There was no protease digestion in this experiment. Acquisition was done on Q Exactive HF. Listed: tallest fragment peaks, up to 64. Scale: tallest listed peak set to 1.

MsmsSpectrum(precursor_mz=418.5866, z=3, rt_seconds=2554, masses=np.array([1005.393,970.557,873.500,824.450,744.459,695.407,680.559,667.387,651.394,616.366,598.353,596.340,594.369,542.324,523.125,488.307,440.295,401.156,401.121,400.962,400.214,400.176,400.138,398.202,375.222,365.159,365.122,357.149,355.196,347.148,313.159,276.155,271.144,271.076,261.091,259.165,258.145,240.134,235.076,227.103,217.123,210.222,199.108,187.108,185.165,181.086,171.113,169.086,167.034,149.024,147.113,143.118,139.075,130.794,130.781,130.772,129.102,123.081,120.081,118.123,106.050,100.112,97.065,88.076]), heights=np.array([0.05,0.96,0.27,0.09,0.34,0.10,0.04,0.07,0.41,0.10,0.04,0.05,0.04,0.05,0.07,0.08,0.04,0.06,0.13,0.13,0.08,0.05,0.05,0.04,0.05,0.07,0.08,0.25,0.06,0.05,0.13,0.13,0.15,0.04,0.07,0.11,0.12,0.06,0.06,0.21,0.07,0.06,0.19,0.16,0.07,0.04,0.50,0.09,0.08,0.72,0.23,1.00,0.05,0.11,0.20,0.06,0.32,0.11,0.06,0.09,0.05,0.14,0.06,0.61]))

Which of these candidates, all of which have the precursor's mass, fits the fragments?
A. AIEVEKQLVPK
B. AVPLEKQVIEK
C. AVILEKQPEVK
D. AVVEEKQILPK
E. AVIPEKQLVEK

E. How many b and y ions does each candidate match? 1 for A, 8 for B, 5 for C, 3 for D and 10 for E.

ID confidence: 0.99
Labelled peaks: 129.10 y1-H2O | 143.12 a2 | 147.11 y1 | 171.11 b2 | 258.15 y2-H2O | 276.16 y2 | 355.20 internal PEK | 375.22 y3 | 488.31 y4 | 542.32 y9++ | 596.34 internal PEKQL | 598.35 y5-H2O | 616.37 y5 | 695.41 internal PEKQLV | 744.46 y6 | 873.50 y7 | 970.56 y8